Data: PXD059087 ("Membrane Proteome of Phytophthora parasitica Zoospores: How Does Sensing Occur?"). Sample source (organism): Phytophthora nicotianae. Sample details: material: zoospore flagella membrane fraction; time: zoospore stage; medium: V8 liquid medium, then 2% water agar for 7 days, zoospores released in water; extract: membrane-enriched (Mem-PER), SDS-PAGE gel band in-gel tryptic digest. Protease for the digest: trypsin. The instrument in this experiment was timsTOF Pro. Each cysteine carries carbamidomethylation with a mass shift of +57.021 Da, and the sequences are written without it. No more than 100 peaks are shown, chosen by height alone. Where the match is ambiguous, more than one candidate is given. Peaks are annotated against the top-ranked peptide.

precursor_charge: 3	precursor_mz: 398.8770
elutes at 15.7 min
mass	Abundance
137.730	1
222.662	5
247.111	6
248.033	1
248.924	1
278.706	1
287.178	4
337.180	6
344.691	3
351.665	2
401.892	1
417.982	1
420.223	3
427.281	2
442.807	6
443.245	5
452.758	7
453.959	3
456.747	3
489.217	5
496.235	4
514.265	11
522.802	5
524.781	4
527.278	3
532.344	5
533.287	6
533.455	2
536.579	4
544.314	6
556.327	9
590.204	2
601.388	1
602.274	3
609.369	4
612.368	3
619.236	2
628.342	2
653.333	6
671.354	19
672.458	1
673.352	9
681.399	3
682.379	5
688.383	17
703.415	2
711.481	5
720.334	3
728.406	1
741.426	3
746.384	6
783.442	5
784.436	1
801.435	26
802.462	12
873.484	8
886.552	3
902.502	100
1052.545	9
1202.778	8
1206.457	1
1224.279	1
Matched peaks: 287.178 (y4++), 688.383 (y5 +D), 344.691 (y5++), 902.502 (y7 +TL), 533.287 (y8++ +Y), 427.281 (y3-NH3), 556.327 (y4-NH3), 671.354 (y5-NH3), 783.442 (y6-H2O), 443.245 (y7-NH3++), 524.781 (y8-NH3++), 514.265 (internal-DEIR)
Match: EYTLDEIRR
Confidence in the match: confident, 98%
PTMs: none; Molecular formula: C51H83N15O18; Theoretical neutral mass: 1193.6041 Da; Precursor error: +4.3 ppm; Explained intensity: 47%; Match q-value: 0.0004; Protein: Uncharacterized protein (AM587_10014839, W2NY22); Position in protein: 4-12; Organism: Phytophthora nicotianae